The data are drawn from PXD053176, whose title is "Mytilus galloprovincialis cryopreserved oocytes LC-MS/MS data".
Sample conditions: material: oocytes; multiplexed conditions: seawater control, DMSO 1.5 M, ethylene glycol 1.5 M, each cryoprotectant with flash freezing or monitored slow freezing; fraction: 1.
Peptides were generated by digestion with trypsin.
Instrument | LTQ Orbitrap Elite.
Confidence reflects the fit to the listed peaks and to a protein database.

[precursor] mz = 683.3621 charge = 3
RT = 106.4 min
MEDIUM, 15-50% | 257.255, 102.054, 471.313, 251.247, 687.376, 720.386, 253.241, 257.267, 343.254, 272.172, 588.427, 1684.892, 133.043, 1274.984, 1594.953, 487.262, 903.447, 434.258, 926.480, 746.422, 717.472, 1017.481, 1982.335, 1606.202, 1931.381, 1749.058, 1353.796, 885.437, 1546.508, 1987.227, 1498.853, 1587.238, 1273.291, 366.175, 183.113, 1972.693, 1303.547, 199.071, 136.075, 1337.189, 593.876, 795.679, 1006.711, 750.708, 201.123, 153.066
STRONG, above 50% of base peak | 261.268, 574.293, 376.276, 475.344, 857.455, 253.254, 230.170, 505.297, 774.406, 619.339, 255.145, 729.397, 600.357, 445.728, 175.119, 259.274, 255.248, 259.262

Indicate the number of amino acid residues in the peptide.
13 residues.

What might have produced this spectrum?
[+229.1629]-LQEEQC[+57.0215]ANEELVK[+229.1629] (almost certain)

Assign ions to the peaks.
376.276 is y1; 475.344 is y2; 588.427 is y3; 717.472 is y4; 343.254 is b1; 471.313 is b2; 600.357 is b3; 729.397 is b4; 857.455 is b5; 1017.481 is b6; 102.054 is immonium E; 133.043 is immonium C(cam); 230.170 is whole tag

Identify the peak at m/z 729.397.
The peak at m/z 729.397 is b4: the first 4 residues (LQEE), charge 1+.